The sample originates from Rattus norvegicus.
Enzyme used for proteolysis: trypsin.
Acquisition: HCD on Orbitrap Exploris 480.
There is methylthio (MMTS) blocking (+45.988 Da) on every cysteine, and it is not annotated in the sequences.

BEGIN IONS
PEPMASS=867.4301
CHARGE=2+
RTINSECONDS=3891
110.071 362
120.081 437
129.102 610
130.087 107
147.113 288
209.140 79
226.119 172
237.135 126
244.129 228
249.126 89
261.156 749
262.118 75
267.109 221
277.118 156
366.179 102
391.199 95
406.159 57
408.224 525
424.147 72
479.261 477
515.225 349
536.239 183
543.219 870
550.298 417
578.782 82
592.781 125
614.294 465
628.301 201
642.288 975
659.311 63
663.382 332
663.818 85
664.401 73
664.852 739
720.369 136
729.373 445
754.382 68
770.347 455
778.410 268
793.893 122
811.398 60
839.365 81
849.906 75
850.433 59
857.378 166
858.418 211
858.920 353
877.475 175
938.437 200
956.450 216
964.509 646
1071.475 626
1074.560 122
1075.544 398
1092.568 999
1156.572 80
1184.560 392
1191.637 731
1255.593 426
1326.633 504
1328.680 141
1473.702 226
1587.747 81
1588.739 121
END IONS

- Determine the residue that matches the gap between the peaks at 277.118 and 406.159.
  Observed difference: 129.041. Matching residue: glutamate (E). Residue mass: 129.043.

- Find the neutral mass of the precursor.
  It comes to 1732.846 Da, via (m/z − 1.00728) × 2.

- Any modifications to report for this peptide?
  Negative.

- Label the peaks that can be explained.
  y1 = 147.11, y2 = 261.16, y3 = 408.22, y4 = 479.26, y5 = 550.30, y6 = 663.38, y7 = 778.41, y8 = 877.48, y9 = 964.51, y10 = 1092.57, y11 = 1191.64, y12(2+) = 664.85, y13(2+) = 729.37, y14(2+) = 793.89, b2 = 277.12, b3 = 406.16, b4 = 543.22, b5 = 642.29, b6 = 770.35, b7 = 857.38, b8 = 956.45, b9 = 1071.48, b9(2+) = 536.24, b10 = 1184.56, b10(2+) = 592.78, b11 = 1255.59, b11(2+) = 628.30, b12 = 1326.63, b12(2+) = 663.82, b13 = 1473.70, b14 = 1587.75, y1-H2O = 129.10, y1-NH3 = 130.09, y2-NH3 = 244.13, y3-NH3 = 391.20, y10-H2O = 1074.56, y10-NH3 = 1075.54, y13-H2O(2+) = 720.37, b7-H2O = 839.37, b8-H2O = 938.44, a2 = 249.13, a4 = 515.23, a5 = 614.29, parent-H2O(2+) = 858.42, parent-NH3(2+) = 858.92, int(HV-CO) = 209.14, int(HV) = 237.14, int(FN) = 262.12, int(EH) = 267.11, int(EHV) = 366.18, immonium H = 110.07, immonium F = 120.08, b14 13C = 1588.74

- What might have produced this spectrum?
  FEEHVQSVDIAAFNK (firm, 99%)

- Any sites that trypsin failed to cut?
  The peptide contains none.

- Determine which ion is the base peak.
  The annotation at m/z 1092.568 is y10, which stands for the last 10 residues (QSVDIAAFNK), charge 1+.

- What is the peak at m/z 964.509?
  That's y9 at m/z 964.509, in other words the last 9 residues (SVDIAAFNK), charge 1+.